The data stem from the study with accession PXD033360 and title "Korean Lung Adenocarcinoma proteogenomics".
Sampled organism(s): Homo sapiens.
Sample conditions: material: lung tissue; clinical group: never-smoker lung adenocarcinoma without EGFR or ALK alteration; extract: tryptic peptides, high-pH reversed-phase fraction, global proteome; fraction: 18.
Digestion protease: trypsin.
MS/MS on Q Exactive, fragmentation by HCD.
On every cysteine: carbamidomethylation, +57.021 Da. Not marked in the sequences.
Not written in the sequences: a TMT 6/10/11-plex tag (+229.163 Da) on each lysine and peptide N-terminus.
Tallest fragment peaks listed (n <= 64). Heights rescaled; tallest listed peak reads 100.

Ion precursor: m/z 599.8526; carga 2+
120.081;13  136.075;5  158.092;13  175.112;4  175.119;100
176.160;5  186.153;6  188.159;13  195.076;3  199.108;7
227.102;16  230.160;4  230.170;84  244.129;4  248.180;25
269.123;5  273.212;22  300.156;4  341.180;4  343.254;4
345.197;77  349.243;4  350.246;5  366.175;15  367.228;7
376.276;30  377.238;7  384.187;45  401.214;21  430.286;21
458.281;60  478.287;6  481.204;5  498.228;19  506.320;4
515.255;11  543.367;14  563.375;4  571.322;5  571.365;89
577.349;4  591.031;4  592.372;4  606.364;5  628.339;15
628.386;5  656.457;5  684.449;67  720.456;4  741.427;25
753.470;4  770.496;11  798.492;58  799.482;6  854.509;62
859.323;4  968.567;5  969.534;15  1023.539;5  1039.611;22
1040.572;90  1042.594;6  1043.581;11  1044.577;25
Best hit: DLLLNPER (99%)
Modified residues: only the fixed ones
Molecular formula: C50[13C]4H92N13[15N]O16
Matched intensity: 66%
Order taken from the database: P6-E7
Peak labels: y1-NH3 (158.092) | y1 (175.119) | internal PE-CO (199.108) | internal PE (227.102) | cleaved tag (230.170) | b1 (345.197) | y3-NH3 (384.187) | y3 (401.214) | a2 (430.286) | b2 (458.281) | y4-NH3 (498.228) | y4 (515.255) | a3 (543.367) | b3 (571.365) | y5 (628.339) | a4 (656.457) | b4 (684.449) | y6 (741.427) | a5 (770.496) | b5 (798.492) | y7 (854.509)